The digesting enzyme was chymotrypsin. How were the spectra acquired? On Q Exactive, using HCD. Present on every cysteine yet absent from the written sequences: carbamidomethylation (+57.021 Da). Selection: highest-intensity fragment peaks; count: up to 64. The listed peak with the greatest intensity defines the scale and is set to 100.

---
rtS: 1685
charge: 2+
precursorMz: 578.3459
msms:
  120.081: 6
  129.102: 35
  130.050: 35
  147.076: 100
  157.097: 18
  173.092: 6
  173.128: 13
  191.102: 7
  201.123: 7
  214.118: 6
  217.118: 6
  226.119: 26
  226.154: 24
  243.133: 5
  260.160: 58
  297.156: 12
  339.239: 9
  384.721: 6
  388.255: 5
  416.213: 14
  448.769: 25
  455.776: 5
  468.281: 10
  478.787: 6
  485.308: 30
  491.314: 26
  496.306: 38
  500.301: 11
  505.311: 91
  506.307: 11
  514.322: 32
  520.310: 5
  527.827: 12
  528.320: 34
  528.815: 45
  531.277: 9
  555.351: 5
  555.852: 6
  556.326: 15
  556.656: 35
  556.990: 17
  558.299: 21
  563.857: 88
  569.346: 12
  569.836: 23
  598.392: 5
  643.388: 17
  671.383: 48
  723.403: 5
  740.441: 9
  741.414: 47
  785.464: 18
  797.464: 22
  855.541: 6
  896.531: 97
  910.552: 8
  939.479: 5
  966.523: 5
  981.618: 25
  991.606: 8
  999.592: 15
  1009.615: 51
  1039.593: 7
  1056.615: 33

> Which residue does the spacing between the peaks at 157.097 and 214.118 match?
The gap equals 57.021 and corresponds to glycine (G), which has a residue mass of 57.021.

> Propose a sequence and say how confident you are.
- VGGSTRIPKIQ (very high, 99%)

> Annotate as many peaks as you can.
y1 at 147.076, b9 at 896.531, b10++ at 505.311, y2 at 260.160, b10 at 1009.615, b7 at 671.383, y10++ at 528.815, b10-H2O++ at 496.306, a2 at 129.102, y1-NH3 at 130.050, y10 at 1056.615, y4 at 485.308, b9++ at 448.769, a10 at 981.618, int PK at 226.154, parent-NH3++ at 569.836, b6 at 558.299, b2 at 157.097, a7 at 643.388, y9 at 999.592, parent-H2O++ at 569.346, y9++ at 500.301, y4-NH3 at 468.281, int IPK at 339.239, b10-H2O at 991.606, y10-NH3 at 1039.593, b3 at 214.118, y7 at 855.541, b8++ at 384.721, y2-NH3 at 243.133, y3 at 388.255, y5 at 598.392

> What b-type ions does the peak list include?
b2, b3, b6, b7, b8, b9 and b10.

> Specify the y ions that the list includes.
y1, y2, y3, y4, y5, y7, y9 and y10.

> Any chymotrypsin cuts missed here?
No missed sites.